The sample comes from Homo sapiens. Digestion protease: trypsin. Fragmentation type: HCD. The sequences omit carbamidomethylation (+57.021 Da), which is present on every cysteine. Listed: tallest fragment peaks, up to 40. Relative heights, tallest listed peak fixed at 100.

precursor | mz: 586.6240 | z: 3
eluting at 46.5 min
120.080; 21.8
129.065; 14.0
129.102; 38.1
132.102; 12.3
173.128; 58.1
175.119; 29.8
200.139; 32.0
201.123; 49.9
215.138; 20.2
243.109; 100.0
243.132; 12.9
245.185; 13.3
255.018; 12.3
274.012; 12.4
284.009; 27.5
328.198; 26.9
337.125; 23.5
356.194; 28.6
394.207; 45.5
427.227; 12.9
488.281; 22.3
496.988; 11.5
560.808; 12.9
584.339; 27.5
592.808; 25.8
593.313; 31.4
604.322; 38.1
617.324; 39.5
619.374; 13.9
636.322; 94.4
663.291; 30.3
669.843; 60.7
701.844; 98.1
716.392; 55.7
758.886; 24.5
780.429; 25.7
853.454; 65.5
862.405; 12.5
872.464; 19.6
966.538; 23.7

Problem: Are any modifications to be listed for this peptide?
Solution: Yes. Modification entry: oxidation on M8.

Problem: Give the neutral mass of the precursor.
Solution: Subtract 1.00728 from the m/z and multiply the result by 3: 1756.850 Da.

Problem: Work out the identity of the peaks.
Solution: y1 = 175.119; y4 = 488.281; y5 = 617.324; y6 = 716.392; y7 = 853.454; y7 2+ = 427.227; y8 = 966.538; y10 2+ = 592.808; y11 2+ = 636.322; y12 2+ = 701.844; b2 = 129.065; b3 = 243.109; b4 = 356.194; y10-CH4SO 2+ = 560.808; y11-CH4SO 2+ = 604.322; y12-CH4SO 2+ = 669.843; a4 = 328.198; internal LE-CO = 215.138; internal LE = 243.132; y10 2+ isotope = 593.313

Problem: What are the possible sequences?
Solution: AGNLMSAM[Oxidation]LHVEALER
Est. probability: 99%
Not ruled out: n/a

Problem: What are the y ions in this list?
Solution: y1, y4, y5, y6, y7, y8, y10, y11 and y12.

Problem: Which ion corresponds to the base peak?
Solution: mz=243.109; ion=b3; description=the first 3 residues (AGN), charge 1+

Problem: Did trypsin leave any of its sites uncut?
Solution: None present.

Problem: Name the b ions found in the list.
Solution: b2, b3 and b4.